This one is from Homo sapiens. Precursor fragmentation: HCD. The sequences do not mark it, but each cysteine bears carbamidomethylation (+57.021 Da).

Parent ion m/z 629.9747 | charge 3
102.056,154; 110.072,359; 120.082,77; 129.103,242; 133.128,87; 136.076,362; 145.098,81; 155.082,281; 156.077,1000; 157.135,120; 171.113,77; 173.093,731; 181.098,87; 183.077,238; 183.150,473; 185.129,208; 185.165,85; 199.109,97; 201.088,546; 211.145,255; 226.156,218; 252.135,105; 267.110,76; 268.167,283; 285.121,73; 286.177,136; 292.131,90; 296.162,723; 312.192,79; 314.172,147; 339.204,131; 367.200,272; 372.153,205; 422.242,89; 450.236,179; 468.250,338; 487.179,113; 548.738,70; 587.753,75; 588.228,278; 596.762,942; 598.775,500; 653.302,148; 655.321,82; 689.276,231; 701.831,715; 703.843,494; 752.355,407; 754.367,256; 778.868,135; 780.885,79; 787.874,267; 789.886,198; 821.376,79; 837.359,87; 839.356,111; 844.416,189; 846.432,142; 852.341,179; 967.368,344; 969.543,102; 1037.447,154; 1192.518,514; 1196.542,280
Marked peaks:
y1: 156.08
y2: 285.12
y3: 372.15
y4: 487.18
y5: 588.23
y6: 689.28
y7: 852.34
y8: 967.37
y10: 1192.52
y10^2+: 596.76
y11^2+: 653.30
y12^2+: 701.83
y13^2+: 752.36
y14^2+: 787.87
y15^2+: 844.42
b2: 201.09
b3: 314.17
y2-H2O: 267.11
y10-H2O^2+: 587.75
y14-H2O^2+: 778.87
b2-H2O: 183.08
b3-H2O: 296.16
b4-H2O: 367.20
b5-H2O: 468.25
a1: 102.06
a2: 173.09
a3: 286.18
internal-AL-CO: 157.14
internal-TP-CO: 171.11
internal-TP-H2O: 181.10
internal-PL-CO: 183.15
internal-AL: 185.13
internal-TP: 199.11
internal-PL: 211.15
internal-PK: 226.16
internal-TPL: 312.19
imm. H: 110.07
imm. Y: 136.08
Possible identities:
- EALATPLPKDYTTDSEH	0.99
Modifications: none; Molecular formula: C82H126N20O31; Error: +6.6 ppm; Share of listed intensity explained: 73%; Protein: UPF0415 protein C7orf25 (C7orf25, Q9BPX7); Residues: 405-421